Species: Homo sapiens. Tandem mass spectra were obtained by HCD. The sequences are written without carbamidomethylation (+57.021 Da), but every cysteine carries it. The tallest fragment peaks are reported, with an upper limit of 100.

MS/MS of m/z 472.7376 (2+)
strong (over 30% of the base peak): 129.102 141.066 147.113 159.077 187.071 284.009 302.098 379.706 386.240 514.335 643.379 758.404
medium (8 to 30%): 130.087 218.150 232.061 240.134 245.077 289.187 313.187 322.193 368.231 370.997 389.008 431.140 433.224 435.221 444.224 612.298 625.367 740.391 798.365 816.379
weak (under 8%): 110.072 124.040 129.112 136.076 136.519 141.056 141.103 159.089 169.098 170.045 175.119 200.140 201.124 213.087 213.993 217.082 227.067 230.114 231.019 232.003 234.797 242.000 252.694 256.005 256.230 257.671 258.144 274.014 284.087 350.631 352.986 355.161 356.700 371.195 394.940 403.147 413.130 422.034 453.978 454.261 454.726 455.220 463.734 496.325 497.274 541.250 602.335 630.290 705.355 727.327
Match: GEDEKPAAK (0.99)
Explained intensity: 76%
Protein match: Prefoldin subunit 2 (PFDN2, Q9UHV9)
Residues: 128-136
Taxon: Homo sapiens
Observed mass: 943.461 Da
Order not fixed by the main ion series: none
Peak labels: [(129.102, "y1-H2O+"), (130.087, "y1-NH3+"), (141.103, "internal-PA-CO"), (147.113, "y1+"), (159.077, "a2+"), (169.098, "internal-PA"), (187.071, "b2+"), (200.140, "y2-H2O+"), (201.124, "y2-NH3+"), (217.082, "internal-ED-CO"), (218.150, "y2+"), (227.067, "internal-ED-H2O"), (240.134, "internal-PAA"), (245.077, "internal-ED"), (257.671, "y5++"), (258.144, "internal-EK"), (284.087, "b3-H2O+"), (289.187, "y3+"), (302.098, "b3+"), (313.187, "y6-H2O++"), (322.193, "y6++"), (355.161, "b7-H2O++"), (368.231, "y4-H2O+"), (371.195, "y7-NH3++"), (379.706, "y7++"), (386.240, "y4+"), (403.147, "a4+"), (413.130, "b4-H2O+"), (431.140, "b4+"), (435.221, "y8-H2O++"), (444.224, "y8++"), (463.734, "precursor-H2O++"), (514.335, "y5+"), (625.367, "y6-H2O+"), (643.379, "y6+"), (727.327, "b7+"), (740.391, "y7-H2O+"), (758.404, "y7+"), (798.365, "b8+")]